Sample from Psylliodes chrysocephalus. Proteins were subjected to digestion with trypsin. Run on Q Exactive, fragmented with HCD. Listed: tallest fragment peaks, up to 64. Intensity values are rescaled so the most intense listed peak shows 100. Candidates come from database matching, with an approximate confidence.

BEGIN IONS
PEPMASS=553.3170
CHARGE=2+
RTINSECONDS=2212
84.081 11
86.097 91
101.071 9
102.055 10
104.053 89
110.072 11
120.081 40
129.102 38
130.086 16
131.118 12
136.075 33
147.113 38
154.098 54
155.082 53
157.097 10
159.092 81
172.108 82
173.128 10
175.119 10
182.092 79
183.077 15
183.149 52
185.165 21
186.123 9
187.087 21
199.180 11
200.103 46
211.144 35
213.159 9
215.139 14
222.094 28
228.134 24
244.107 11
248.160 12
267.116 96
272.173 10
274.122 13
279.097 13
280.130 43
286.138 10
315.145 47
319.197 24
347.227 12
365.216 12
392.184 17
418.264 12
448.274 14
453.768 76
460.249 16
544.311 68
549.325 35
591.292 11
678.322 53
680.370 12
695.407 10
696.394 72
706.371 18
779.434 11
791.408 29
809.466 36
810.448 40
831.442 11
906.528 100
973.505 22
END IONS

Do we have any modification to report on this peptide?
No, none to report.

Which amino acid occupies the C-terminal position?
Lysine (K).

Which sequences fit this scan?
#1 QAPLFTTSLK (confidence 99%)

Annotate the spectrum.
[(84.08, "immonium K-NH3"), (86.10, "immonium L/I"), (101.07, "a1"), (120.08, "immonium F"), (129.10, "y1-H2O"), (130.09, "y1-NH3"), (147.11, "y1"), (172.11, "a2"), (182.09, "b2-H2O"), (183.08, "b2-NH3"), (183.15, "int PL-CO"), (200.10, "b2"), (211.14, "int PL"), (280.13, "b3-NH3"), (347.23, "y3"), (448.27, "y4"), (453.77, "y8++"), (544.31, "p-H2O++"), (549.33, "y5"), (696.39, "y6"), (809.47, "y7"), (906.53, "y8")]

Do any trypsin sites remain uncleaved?
No missed sites.

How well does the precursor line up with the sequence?
The m/z calculates to 553.3162, so the error is +1.4 ppm.

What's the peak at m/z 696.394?
The peak at m/z 696.394 is assigned to y6, which represents the last 6 residues (FTTSLK), charge 1+.